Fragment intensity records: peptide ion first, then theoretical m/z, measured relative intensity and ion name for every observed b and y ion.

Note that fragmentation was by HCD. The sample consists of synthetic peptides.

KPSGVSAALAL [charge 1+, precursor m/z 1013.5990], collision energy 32
885.5040[17] [y10]
882.5043[61] [b10]
811.4672[97] [b9]
698.3832[100] [b8]
627.3461[44] [b7]
556.3090[24] [b6]
469.2769[55] [b5]
370.2085[7] [b4]
313.1870[33] [b3]
226.1550[24] [b2]

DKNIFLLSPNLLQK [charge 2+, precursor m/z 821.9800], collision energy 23
1496.8472[5] [b13]
1368.7886[8] [b12]
1285.7878[36] [y11]
1255.7045[5] [b11]
1172.7037[79] [y10]
1025.6354[44] [y9]
931.5247[30] [b8]
912.5513[64] [y8]
844.4927[65] [b7]
799.4672[100] [y7]
764.4665[5] [y13++]
731.4086[46] [b6]
712.4352[41] [y6]
618.3246[29] [b5]
471.2562[72] [b4]
388.2554[11] [y3]
358.1721[36] [b3]
275.1714[11] [y2]
147.1128[8] [y1]

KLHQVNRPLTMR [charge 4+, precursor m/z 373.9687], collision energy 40
626.3406[3] [y10++]
617.3439[22] [y5]
557.8111[24] [y9++]
520.2912[6] [y4]
493.7818[14] [y8++]
444.2476[14] [y7++]
440.2519[2] [b11+++]
417.8961[11] [y10+++]
407.2071[14] [y3]
309.1756[3] [y5++]
306.1594[6] [y2]
190.1263[7] [b3++]
175.1190[100] [y1]